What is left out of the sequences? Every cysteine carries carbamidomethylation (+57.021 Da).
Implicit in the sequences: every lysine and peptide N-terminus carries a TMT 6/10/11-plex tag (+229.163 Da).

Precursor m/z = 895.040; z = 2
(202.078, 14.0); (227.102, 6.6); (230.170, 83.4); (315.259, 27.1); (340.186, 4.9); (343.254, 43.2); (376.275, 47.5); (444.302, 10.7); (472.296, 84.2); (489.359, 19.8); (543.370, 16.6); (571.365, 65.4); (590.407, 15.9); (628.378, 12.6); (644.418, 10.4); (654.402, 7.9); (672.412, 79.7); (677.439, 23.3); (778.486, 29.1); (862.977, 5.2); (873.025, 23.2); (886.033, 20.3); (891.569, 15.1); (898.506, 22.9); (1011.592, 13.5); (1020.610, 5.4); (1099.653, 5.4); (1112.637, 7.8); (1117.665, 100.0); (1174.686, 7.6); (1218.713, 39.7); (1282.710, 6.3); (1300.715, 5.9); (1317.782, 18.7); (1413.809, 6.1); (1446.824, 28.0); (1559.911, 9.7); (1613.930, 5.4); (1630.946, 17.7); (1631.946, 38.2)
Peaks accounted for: {"1117.67": "y8", "472.30": "b2", "230.17": "tag ion", "672.41": "b4", "571.37": "b3", "376.28": "y1", "343.25": "b1", "1218.71": "y9", "778.49": "y5", "1446.82": "y11", "315.26": "a1", "677.44": "y4", "898.51": "b6", "886.03": "precursor-18^2", "489.36": "y2", "1317.78": "y10", "543.37": "a3", "590.41": "y3", "891.57": "y6", "1011.59": "b7", "444.30": "a2", "644.42": "a4", "654.40": "b4-18", "1112.64": "b8", "227.10": "internal PE", "1282.71": "b10-18", "1413.81": "b11", "1300.72": "b10", "1020.61": "y7", "1099.65": "y8-18", "340.19": "internal PEI"}
Putative peptide: IEVTPEITSTLK
How sure: 99%
PTMs: only the fixed ones
Elemental formula: C75[13C]8H143N15[15N]2O25
Measured neutral mass: 1788.065 Da
Order taken from the database: none

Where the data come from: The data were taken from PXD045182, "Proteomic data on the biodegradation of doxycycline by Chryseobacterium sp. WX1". Species sampled: Chryseobacterium sp. P567. The sample: strain: WX1; material: cells; time: 24 h; medium: doxycycline degradation medium. Enzyme used for proteolysis: trypsin. Precursors were fragmented using HCD; instrument: Orbitrap Exploris 480.